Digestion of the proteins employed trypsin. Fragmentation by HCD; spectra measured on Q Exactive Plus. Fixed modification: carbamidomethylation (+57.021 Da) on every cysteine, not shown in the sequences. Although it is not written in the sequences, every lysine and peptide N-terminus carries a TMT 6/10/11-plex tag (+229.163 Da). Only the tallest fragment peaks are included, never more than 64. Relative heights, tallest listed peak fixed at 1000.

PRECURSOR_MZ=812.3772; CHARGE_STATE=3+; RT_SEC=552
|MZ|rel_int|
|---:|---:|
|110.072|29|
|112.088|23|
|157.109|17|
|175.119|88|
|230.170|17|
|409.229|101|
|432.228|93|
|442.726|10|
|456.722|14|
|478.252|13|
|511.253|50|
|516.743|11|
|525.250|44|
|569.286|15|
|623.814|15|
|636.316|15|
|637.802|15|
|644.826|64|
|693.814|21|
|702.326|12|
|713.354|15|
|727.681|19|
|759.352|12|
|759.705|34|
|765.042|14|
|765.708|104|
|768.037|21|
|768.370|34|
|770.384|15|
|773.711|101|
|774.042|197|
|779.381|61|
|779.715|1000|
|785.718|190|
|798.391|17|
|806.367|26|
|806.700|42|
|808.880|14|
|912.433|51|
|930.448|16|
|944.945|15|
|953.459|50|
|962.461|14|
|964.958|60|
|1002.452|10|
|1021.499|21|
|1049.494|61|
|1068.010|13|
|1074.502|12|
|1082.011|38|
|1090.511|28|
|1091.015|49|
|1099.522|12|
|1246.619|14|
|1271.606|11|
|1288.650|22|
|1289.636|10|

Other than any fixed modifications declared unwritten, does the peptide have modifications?
Yes. What should be reported: phosphorylation on S15.

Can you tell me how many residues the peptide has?
18 residues.

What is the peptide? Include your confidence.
{"SDHTQNHPQENVSRS[Phospho]PHR": "98%"}

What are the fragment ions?
175.119 is y1, 409.229 is y3, 516.743 is y8++, 693.814 is y11++, 1002.452 is y16++, 432.228 is b2, 569.286 is b3, 798.391 is b5, 912.433 is b6, 456.722 is b6++, 1049.494 is b7, 525.250 is b7++, 637.802 is b9++, 702.326 is b10++, 759.352 is b11++, 808.880 is b12++, 930.448 is b14++, 157.109 is y1-H2O, 478.252 is y4-H3PO4, 1288.650 is y11-H3PO4, 644.826 is y11-H3PO4++, 713.354 is y12-H3PO4++, 770.384 is y13-H3PO4++, 953.459 is y16-H3PO4++, 964.958 is b15-H3PO4++, 1082.011 is b17-H3PO4++, 1021.499 is a7, 779.715 is parent-H3PO4+++, 806.367 is parent-H2O+++, 806.700 is parent-NH3+++, 110.072 is H immonium, 112.088 is R-NH3 immonium, 230.170 is intact tag

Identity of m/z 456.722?
For m/z 456.722, the assignment is b6++: the first 6 residues (SDHTQN), charge 2+.

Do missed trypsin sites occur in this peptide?
The number of missed sites is 1: after R14.